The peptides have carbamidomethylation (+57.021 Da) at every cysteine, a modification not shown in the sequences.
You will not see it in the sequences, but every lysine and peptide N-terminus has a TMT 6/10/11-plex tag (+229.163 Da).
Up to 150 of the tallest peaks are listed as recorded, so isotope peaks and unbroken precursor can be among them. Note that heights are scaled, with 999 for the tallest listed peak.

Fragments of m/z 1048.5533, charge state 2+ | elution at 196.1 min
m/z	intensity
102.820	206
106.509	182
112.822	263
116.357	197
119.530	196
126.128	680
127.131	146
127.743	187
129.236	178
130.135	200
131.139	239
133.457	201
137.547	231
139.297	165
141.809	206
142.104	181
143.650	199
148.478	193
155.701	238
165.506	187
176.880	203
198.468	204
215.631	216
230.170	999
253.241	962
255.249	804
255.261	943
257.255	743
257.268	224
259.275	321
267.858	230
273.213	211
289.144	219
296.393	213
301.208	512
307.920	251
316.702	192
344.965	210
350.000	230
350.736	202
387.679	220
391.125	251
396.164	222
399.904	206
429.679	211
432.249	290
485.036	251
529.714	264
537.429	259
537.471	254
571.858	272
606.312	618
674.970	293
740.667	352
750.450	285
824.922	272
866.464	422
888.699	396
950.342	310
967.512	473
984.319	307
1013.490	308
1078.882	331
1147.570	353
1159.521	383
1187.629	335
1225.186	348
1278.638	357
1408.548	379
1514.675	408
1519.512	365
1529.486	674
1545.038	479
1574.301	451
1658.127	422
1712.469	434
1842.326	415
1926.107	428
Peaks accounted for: b1 at 301.208, b2 at 432.249, b4 at 606.312, b6 at 866.464, b7 at 967.512, a1 at 273.213, whole tag at 230.170, tag reporter at 126.128, tag reporter at 127.131, tag reporter at 130.135, tag reporter at 131.139
Interpretation: AMSSLFTLVCSMYK [90%]
Modifications: only the fixed ones
Monoisotopic mass: 2095.0922 Da
Precursor error: -0.1 ppm
Matched intensity: 19%
From protein: Gamma-interferon-inducible lysosomal thiol reductase (A0A3Q2FJI5)
Stretches of unproven order: L5-F6, L8-K14

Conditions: Sample origin: Cyprinodon variegatus. Experimental condition: run type: fraction series; material: liver; sex: male; TMT mix: 5 ethinyl estradiol 100 ng/L pools and 5 solvent control (DMSO) pools; time: 7 days exposure. Proteins were cut into peptides with trypsin. Run on LTQ Orbitrap Elite.